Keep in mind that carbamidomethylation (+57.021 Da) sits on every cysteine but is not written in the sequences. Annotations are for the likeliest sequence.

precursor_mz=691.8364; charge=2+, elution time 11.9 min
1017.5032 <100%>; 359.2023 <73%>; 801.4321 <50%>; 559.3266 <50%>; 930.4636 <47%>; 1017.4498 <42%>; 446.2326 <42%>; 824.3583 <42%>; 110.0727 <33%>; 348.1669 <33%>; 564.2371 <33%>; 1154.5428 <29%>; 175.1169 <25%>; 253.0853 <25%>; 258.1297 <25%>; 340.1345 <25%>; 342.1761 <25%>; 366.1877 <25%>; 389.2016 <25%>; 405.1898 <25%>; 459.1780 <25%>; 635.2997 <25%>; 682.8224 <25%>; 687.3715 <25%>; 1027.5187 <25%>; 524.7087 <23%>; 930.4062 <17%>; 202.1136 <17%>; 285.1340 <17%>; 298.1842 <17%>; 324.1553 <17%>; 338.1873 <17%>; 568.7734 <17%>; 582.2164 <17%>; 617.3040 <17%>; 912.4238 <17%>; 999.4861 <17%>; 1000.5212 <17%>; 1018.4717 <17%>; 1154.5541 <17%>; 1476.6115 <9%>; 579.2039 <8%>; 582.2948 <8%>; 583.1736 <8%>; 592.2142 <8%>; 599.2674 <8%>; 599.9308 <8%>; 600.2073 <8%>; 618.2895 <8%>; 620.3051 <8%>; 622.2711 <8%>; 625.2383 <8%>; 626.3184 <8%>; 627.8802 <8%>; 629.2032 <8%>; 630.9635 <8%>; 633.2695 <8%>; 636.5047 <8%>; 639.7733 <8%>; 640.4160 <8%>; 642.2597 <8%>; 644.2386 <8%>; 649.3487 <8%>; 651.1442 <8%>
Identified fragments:
  175.1169 y1 +R
  359.2023 y3 +PS
  446.2326 y4 +S
  559.3266 y5 +I
  687.3715 y6 +Q
  801.4321 y7 +N
  930.4636 y8 +E
  1017.5032 y9 +S
  1154.5541 y10 +H
  635.2997 y11²⁺ +D
  824.3583 b7
  342.1761 y3-NH3
  999.4861 y9-H2O
  568.7734 y10-H2O²⁺
  348.1669 b3-H2O
  564.2371 b5-H2O
  340.1345 b6-NH3²⁺
  338.1873 a3
  682.8224 p-H2O²⁺
  110.0727 imm(H)
Top hit: LDHSENQISPSR, confident, 99%
PTMs: none
Explained intensity: 53%
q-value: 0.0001
Protein match: Urea transporter (SLC14A1, G1SRM9)
Measured neutral mass: 1381.658 Da
Order not shown by the fragments: P10-S11

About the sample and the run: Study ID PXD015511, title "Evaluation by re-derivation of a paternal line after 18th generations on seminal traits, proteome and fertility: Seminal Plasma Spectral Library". organism=Oryctolagus cuniculus. Pooled seminal plasma was resolved by 1D SDS-PAGE into 5 slices, in-gel trypsin digested, and analysed by nano-LC (C18, 30 min gradient) on a TripleTOF 5600 in data-dependent acquisition for a spectral library. Experimental condition: strain: paternal line R; material: seminal plasma; extract: 1D SDS-PAGE gel slices, in-gel trypsin digest. The proteins were cleaved with trypsin. MS instrument: TripleTOF 5600.